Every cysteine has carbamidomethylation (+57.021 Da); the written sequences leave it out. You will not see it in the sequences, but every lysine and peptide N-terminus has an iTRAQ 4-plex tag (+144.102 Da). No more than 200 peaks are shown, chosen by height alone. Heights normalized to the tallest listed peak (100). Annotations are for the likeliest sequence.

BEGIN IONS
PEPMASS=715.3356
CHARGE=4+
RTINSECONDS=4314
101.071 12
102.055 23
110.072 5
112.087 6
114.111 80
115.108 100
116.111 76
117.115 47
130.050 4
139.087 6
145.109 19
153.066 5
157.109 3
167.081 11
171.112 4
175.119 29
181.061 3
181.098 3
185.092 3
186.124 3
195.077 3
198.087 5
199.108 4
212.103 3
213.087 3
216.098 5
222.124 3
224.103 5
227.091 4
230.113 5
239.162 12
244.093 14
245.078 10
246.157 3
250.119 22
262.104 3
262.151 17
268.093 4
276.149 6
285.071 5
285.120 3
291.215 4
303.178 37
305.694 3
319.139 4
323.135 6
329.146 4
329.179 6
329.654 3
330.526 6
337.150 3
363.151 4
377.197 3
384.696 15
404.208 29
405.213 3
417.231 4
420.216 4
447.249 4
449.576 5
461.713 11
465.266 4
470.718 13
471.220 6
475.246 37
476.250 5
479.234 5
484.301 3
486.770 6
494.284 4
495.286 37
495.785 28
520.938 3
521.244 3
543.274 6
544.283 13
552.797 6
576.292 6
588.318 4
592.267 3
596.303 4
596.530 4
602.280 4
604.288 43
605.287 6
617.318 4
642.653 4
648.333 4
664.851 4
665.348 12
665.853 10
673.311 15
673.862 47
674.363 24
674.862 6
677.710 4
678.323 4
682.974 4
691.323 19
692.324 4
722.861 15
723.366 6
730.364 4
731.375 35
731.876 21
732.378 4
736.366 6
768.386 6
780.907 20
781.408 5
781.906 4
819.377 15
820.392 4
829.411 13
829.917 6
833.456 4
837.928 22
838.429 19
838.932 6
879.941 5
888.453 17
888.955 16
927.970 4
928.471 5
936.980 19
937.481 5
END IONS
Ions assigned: y1 175.119, y2 303.178, y4 588.318, y6²⁺ 495.286, y6³⁺ 330.526, y7²⁺ 552.797, y8²⁺ 617.318, y9²⁺ 673.862, y9³⁺ 449.576, y10²⁺ 731.375, y11²⁺ 780.907, y11³⁺ 520.938, y12²⁺ 837.928, y13²⁺ 888.453, y14²⁺ 936.980, b1 276.149, b2 404.208, b3 475.246, b4 604.288, b5 691.323, b6 819.377, y1-H2O 157.109, y6-NH3²⁺ 486.770, y7-NH3²⁺ 544.283, y9-H2O²⁺ 664.851, y9-NH3²⁺ 665.348, y10-NH3²⁺ 722.861, y12-NH3²⁺ 829.411, y13-NH3²⁺ 879.941, y14-H2O²⁺ 927.970, y14-NH3²⁺ 928.471, b5-H2O 673.311, a3 447.249, a4 576.292, int. PT-CO 171.112, int. PT-H2O 181.098, int. SQ-H2O 198.087, int. PT 199.108, int. SQ 216.098, int. ED 245.078, int. QAE 329.146, imm. Q 101.071, imm. E 102.055, imm. R-NH3 112.087, tag ion 145.109, reporter ion 114.111, reporter ion 115.108, reporter ion 116.111, reporter ion 117.115, b2 iso1 405.213, b3 iso1 476.250, y6²⁺ iso1 495.785, b4 iso1 605.287, y9-NH3²⁺ iso1 665.853, y9²⁺ iso1 674.363, y9²⁺ iso2 674.862, b5 iso1 692.324, y10-NH3²⁺ iso1 723.366, y10²⁺ iso1 731.876, y10²⁺ iso2 732.378, y11²⁺ iso1 781.408, y11²⁺ iso2 781.906, y12-NH3²⁺ iso1 829.917, y12²⁺ iso1 838.429, y12²⁺ iso2 838.932, y13²⁺ iso1 888.955, y14²⁺ iso1 937.481
Proposed peptide: MQAESQS[+79.9663]PTNVDLEDKEREQR (98%)
Modifications: phosphorylation on S7; Molecular formula: C107[13C]6H189N34[15N]2O46PS; Protein match: 182 kDa tankyrase-1-binding protein (Tnks1bp1, P58871); Protein positions: 1057-1077; Taxon: Mus musculus; Neutral mass: 2857.313 Da; Order not fixed by the main ion series: K16-E17, R18-E19

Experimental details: The specimen is from Mus musculus. Sample details: material: primary astrocytes; extract: singly phosphorylated peptides; fraction: 2. Digestion: trypsin. Spectra from Q Exactive.